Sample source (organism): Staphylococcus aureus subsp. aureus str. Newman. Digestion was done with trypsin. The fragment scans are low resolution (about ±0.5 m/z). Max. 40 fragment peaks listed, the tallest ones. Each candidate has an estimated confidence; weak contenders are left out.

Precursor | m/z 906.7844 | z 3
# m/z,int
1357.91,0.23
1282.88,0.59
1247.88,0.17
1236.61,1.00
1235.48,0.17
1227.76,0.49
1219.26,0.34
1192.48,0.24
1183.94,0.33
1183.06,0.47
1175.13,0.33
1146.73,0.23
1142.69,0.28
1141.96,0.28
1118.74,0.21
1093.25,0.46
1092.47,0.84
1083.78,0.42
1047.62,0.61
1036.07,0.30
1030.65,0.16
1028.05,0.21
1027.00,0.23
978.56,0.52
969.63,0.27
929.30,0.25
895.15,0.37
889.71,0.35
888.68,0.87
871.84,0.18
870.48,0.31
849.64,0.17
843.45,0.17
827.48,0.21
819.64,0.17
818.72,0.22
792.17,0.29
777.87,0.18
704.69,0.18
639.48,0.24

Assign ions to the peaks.
- y22^2+, 1236.61
- y19^2+, 1092.47
- y9, 1047.62
- b23^2+, 1282.88
- y17^2+, 978.56
- b21^2+, 1183.06
- y18^2+, 1036.07
- y20^2+, 1141.96
- y17-H2O^2+, 969.63
- b8, 929.30
- y10, 1146.73
- b15-H2O^2+, 827.48
- y6, 704.69
- y11, 1247.88
- y9-NH3, 1030.65

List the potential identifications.
SC[Carbamidomethyl]STVIDR[Label:13C(6)15N(4)]PMTVNTVNNDVK[Label:13C(6)15N(2)]DAQK[Label:13C(6)15N(2)]
How sure: 99%

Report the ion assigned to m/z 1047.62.
The m/z 1047.62 peak is y9, meaning the last 9 residues (NNDVKDAQK), charge 1+.

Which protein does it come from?
Putative formate dehydrogenase SAV2309 (SAV2309, Q931G2), residues 62 to 85.

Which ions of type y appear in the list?
y6, y9, y10, y11, y17, y18, y19, y20 and y22.

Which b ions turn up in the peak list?
b8, b21 and b23.